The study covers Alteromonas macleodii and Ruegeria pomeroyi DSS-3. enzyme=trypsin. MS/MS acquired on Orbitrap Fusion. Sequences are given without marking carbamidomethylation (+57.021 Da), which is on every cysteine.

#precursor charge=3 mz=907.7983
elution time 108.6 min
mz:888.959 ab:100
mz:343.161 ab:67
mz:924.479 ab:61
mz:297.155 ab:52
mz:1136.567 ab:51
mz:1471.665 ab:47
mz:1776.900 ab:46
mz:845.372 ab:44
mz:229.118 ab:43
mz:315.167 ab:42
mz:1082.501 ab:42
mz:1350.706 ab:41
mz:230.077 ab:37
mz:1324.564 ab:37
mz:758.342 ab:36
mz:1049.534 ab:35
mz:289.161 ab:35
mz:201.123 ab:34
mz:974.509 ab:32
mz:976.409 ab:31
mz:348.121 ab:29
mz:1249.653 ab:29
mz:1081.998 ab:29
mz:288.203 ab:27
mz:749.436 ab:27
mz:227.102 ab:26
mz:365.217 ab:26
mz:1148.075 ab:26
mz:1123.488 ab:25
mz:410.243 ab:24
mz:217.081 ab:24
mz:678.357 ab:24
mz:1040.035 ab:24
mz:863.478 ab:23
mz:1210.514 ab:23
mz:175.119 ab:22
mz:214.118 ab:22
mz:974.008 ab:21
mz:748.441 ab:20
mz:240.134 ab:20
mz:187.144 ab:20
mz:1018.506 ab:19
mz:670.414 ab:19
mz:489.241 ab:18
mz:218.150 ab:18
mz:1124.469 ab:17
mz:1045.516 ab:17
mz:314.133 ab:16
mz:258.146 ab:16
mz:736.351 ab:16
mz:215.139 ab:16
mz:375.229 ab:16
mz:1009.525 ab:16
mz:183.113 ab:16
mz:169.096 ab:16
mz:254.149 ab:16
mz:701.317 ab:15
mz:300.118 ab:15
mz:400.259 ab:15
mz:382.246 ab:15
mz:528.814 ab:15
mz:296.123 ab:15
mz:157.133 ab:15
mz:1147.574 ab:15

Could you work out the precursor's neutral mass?
Computed: 2720.373 Da. Method: (m/z − 1.00728) × 3.

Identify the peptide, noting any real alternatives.
GGVTLSEMVAPESLTLSGEGKGGAAGFAK (0.99)

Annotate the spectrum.
183.11 y3^2; 201.12 y2-NH3; 214.12 b3; 218.15 y2; 240.13 int(GVT-H2O); 258.15 int(GVT); 296.12 int(PES-H2O); 297.16 b4-H2O; 314.13 int(PES); 315.17 b4; 348.12 int(SEM); 365.22 y3; 410.24 b5-H2O; 678.36 y8; 863.48 y10; 888.96 y19^2; 924.48 y20^2; 974.01 y21^2; 974.51 y11-H2O; 1049.53 y12; 1136.57 y13; 1147.57 y24^2; 1148.08 y24^2 M+1; 1249.65 y14; 1350.71 y15; 1776.90 y19

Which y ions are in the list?
y2, y3, y8, y10, y12, y13, y14, y15, y19, y20, y21 and y24.